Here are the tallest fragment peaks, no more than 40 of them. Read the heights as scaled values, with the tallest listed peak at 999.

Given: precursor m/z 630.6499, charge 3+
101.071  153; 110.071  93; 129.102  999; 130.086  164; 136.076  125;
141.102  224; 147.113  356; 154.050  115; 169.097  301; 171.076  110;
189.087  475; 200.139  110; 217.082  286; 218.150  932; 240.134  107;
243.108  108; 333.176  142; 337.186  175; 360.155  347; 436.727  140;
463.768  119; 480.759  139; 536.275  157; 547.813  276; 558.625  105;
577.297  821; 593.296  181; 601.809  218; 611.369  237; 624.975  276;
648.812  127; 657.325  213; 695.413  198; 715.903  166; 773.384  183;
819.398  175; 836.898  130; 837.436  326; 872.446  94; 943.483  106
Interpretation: SEKERIEAQNQPFDAK (99%)
Formula: C80H128N24O29
Theoretical neutral mass: 1888.9279 Da
Intensity explained: 73%
Protein: Myosin-3 (MYH3, P11055)
Taxon: Homo sapiens
Measured neutral mass: 1888.928 Da
Stretches of unproven order: S1-E2, E4-E7, P12-F13
Assigned peaks:
m/z 101.071: immonium Q
m/z 129.102: y(1)-18
m/z 130.086: y(1)-17
m/z 147.113: y(1)
m/z 189.087: a(2)
m/z 200.139: y(2)-18
m/z 217.082: b(2)
m/z 218.150: y(2)
m/z 243.108: internal QN
m/z 333.176: y(3)
m/z 360.155: internal PFD
m/z 436.727: b(7)(2+)
m/z 536.275: b(9)(2+)
m/z 558.625: y(14)(3+)
m/z 577.297: y(5)
m/z 593.296: b(10)(2+)
m/z 624.975: parent-17(3+)
m/z 648.812: b(11)-17(2+)
m/z 657.325: b(11)(2+)
m/z 773.384: y(13)(2+)
m/z 819.398: y(7)
m/z 836.898: b(14)(2+)
m/z 837.436: y(14)(2+)
m/z 872.446: b(7)
m/z 943.483: b(8)

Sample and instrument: Sample species: Homo sapiens. Protein digestion was performed with trypsin. The fragmentation method was HCD.